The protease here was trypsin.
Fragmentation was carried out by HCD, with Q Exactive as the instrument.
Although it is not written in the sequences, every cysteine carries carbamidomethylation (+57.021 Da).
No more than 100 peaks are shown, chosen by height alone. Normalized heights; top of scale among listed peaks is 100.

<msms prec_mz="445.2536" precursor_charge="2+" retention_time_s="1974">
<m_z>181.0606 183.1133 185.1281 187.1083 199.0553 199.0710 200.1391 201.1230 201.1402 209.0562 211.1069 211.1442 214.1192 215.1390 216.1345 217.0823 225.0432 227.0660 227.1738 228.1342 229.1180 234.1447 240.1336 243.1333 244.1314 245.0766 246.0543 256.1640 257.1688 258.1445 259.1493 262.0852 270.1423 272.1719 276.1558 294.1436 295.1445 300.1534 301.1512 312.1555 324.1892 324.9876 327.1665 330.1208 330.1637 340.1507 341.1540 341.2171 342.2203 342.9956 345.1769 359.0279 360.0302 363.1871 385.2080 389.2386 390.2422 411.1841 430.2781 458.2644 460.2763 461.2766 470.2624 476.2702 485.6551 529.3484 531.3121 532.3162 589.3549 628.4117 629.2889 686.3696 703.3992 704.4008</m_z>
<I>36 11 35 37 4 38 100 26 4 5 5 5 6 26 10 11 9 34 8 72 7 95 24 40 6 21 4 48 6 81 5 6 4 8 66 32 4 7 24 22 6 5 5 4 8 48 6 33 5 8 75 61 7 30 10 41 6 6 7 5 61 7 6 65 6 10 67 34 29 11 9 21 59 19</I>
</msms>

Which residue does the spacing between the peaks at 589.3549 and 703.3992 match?
Difference 114.0443, in line with asparagine (N) (residue mass 114.0429).

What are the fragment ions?
y2 +SK = 234.14 | y3 +E = 363.19 | y4 +L = 476.27 | y5 +I = 589.35 | y6 +N = 703.40 | b2 +SV = 187.11 | b3 +N = 301.15 | y2-H2O = 216.13 | y3-H2O = 345.18 | y4-H2O = 458.26 | y6-NH3 = 686.37 | internal LES-H2O = 312.16 | internal LES = 330.16 | internal NIL = 341.22 | internal NILE = 470.26 | internal NIL+i = 342.22 | y6+i = 704.40

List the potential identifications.
SVNILESK (confident, 99%)

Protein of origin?
C2 domain-containing protein (LMXM_33_2540, E9B545), residues 550 to 557.

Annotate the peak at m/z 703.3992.
m/z 703.3992 is identified as y6, representing the last 6 residues (NILESK), charge 1+.

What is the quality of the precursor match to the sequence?
Expected m/z 445.2531; deviation +1.1 ppm.

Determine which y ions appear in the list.
y2, y3, y4, y5 and y6.